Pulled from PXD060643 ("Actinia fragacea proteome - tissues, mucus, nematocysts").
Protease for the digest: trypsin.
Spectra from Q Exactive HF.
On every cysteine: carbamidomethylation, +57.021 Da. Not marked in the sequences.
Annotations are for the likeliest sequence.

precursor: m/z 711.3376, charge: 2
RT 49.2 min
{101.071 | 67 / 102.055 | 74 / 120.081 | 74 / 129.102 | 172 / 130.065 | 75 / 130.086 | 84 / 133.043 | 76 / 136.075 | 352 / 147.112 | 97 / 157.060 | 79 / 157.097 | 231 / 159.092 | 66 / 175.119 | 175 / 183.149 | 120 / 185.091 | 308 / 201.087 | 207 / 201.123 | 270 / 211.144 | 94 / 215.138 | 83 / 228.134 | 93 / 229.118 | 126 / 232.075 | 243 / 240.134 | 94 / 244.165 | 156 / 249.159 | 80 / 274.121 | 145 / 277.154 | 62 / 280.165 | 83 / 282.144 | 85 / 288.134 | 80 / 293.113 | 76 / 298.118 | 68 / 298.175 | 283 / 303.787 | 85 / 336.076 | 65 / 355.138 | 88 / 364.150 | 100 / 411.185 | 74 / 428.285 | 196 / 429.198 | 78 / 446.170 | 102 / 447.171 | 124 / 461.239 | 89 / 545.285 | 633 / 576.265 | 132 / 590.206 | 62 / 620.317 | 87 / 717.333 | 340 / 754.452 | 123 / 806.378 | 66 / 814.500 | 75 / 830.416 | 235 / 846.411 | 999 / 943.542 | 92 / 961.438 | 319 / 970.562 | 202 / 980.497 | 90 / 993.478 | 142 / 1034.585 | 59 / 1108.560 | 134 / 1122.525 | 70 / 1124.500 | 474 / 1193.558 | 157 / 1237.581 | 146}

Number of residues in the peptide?
It has 12 residues.

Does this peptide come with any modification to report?
No, there is none to report.

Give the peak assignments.
y7: 846.411
y9: 1124.500
imm. Y: 136.075
y8: 961.438
b2: 185.091
b3: 298.175
a2: 157.097
y1: 175.119
y10: 1237.581
b5: 576.265
b4: 461.239
y5: 620.317
b3-H2O: 280.165
imm. C(cam): 133.043
imm. E: 102.055

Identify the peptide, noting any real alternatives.
  SPIYDPETALCR, probability 0.95
Apparently also in the isolation window: EVAEYLGDPICR [z=2] - b2 229.118, b4 429.198, y4 545.285, y6 717.333, y7 830.416, y8 993.478, y9 1122.525, y10 1193.558